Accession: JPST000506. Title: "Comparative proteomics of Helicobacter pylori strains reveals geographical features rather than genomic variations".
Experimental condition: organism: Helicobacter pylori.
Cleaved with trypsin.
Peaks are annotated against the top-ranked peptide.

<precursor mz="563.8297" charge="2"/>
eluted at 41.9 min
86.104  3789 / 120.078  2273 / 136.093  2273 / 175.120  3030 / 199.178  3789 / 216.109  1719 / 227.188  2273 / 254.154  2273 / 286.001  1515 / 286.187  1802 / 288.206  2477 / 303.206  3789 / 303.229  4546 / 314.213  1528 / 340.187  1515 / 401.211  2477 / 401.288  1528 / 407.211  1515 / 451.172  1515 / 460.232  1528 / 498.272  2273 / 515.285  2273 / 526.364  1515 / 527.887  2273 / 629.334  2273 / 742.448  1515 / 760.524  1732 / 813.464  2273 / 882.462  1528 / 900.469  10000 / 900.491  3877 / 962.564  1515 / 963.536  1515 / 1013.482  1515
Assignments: y8 at 900.491 | a2 at 199.178 | y2 at 303.206 | y1 at 175.120 | y3-NH3 at 401.211 | y4-NH3 at 498.272 | y4 at 515.285 | y5 at 629.334 | y7 at 813.464 | y2-NH3 at 286.187 | b3 at 314.213 | y8-H2O at 882.462 | y6 at 742.448
Likeliest peptide: ILSAINPDKR
Conf.: near certain, 99%
Mods: none; Theoretical neutral mass: 1125.6506 Da; Precursor error: -5.1 ppm; Cleavages seen: 7 of 9; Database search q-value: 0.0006